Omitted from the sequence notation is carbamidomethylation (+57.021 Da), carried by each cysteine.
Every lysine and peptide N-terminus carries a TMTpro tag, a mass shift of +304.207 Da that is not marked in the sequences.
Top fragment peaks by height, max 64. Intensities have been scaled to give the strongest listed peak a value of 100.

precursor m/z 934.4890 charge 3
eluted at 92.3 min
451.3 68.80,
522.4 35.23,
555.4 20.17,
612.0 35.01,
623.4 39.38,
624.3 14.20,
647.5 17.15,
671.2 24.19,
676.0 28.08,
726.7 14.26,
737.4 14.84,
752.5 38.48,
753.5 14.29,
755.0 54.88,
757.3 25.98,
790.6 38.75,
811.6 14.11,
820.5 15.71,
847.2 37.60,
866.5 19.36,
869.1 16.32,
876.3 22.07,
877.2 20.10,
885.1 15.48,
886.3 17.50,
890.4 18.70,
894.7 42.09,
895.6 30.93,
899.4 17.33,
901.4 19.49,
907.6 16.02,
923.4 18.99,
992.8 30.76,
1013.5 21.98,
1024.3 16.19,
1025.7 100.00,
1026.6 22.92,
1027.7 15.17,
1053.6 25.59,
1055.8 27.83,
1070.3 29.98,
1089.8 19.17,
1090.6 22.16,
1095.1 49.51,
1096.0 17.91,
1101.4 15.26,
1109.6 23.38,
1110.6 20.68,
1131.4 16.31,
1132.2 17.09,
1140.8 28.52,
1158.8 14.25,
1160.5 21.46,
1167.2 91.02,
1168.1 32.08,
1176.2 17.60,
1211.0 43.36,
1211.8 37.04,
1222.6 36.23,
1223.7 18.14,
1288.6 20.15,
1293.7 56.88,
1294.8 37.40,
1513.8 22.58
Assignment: VLGYEGWLAGYQM[Oxidation]NFETAK (0.99)
Molecular formula: C117[13C]14H195N25[15N]4O36S | Calculated monoisotopic mass: 2800.4391 Da | Mass error: +2.2 ppm | Share of listed intensity explained: 59% | Cleavages seen: 15 of 18 | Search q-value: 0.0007 | Residues the ladder does not order: V1-Y4
Peak annotations: 1025.7 b15^2+, 1167.2 b18-H2O^2+, 451.3 y1, 1293.7 b9, 755.0 y10^2+, 894.7 b13^2+, 623.4 y3, 790.6 y11^2+, 752.5 y4, 847.2 y12^2+, 1294.8 b9 13C, 1222.6 b8, 522.4 y2, 612.0 b8^2+, 1140.8 b17^2+, 676.0 b10^2+, 1109.6 b7, 1513.8 b11, 1013.5 y6, 1160.5 y7, 1110.6 b7 13C, 1288.6 y8, 866.5 b5, 923.4 b6, 1223.7 b8 13C, 1176.2 b18^2+, 899.4 y5, 647.5 b9^2+, 737.4 b4, 753.5 y4 13C, 726.7 y9^2+, 624.3 y3 13C

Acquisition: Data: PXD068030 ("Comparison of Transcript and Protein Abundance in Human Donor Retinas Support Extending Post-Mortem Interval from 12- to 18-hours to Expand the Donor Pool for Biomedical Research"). Taxonomy: Homo sapiens. Conditions of this sample: material: retina (macular punch inferior to fovea); mixed in multiplex: post-mortem interval 12 h and 18 h, 7 donors; fraction: high pH fraction 32% acetonitrile. Digestion of the proteins employed trypsin. Fragmentation by CID; spectra measured on Orbitrap Eclipse. Fragment m/z values are accurate only to about 0.5.